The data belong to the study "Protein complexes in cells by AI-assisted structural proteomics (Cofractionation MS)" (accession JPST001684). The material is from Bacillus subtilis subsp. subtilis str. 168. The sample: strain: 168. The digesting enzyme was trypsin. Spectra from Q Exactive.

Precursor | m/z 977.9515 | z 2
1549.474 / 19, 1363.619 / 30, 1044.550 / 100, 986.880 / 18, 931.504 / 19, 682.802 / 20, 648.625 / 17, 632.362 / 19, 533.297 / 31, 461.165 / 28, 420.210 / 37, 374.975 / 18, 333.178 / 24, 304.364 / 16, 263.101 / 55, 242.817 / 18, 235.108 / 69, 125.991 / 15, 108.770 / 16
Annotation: 333.178 is y3, 420.210 is y4, 533.297 is y5, 632.362 is y6, 1044.550 is y10, 1363.619 is y13, 263.101 is b2, 461.165 is b4-H2O, 235.108 is a2
Ranked matches: {"DFESLGM[Oxidation]DPDTVVLSGEK": "fairly confident"}
Modifications: oxidation on M7
Monoisotopic mass: 1953.8877 Da
Mass error: +0.4 ppm
Intensity explained: 69%
Bonds covered: 7 of 17
Protein: Protein translocase subunit SecDF (secDF, O32047)
Residues: 504-521
Taxon: Bacillus subtilis
Stretches of unproven order: D1-F2, E3-L5, G6-D8, P9-V12, G16-K18